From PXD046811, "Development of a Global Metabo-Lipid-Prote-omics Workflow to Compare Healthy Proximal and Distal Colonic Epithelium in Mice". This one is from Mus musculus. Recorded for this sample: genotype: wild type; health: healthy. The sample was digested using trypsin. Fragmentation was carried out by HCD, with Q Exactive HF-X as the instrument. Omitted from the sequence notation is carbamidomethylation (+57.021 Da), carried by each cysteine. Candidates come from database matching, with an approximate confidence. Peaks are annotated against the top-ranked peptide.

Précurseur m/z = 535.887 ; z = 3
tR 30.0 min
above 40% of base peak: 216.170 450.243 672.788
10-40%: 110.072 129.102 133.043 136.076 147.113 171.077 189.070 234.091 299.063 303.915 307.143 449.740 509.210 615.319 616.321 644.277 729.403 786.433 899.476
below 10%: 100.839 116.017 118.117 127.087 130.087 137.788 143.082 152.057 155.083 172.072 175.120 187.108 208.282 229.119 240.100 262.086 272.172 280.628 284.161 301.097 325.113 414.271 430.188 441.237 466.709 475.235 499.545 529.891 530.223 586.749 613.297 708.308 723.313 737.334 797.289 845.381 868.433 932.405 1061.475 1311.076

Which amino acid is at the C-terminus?
That is lysine (K).

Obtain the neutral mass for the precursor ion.
Applying (m/z − 1.00728) × 3 yields 1604.639 Da.

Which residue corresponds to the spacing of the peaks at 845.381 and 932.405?
A difference of 87.024 is observed; it matches serine (S), residue mass 87.032.

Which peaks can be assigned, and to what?
147.113 = y1 | 307.143 = y2 | 845.381 = y6 | 932.405 = y7 | 466.709 = y7²⁺ | 644.277 = y10²⁺ | 672.788 = y11²⁺ | 723.313 = y12²⁺ | 262.086 = b2 | 129.102 = y1-H2O | 130.087 = y1-NH3 | 586.749 = y9-H2O²⁺ | 301.097 = b3-H2O | 133.043 = a1 | 234.091 = a2 | 110.072 = immonium H

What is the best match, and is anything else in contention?
CTGPEESHCLQCK
Estimated confidence: confident, 99%

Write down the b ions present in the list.
b2.

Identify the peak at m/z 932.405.
m/z 932.405 = y7; the last 7 residues (SHCLQCK), charge 1+.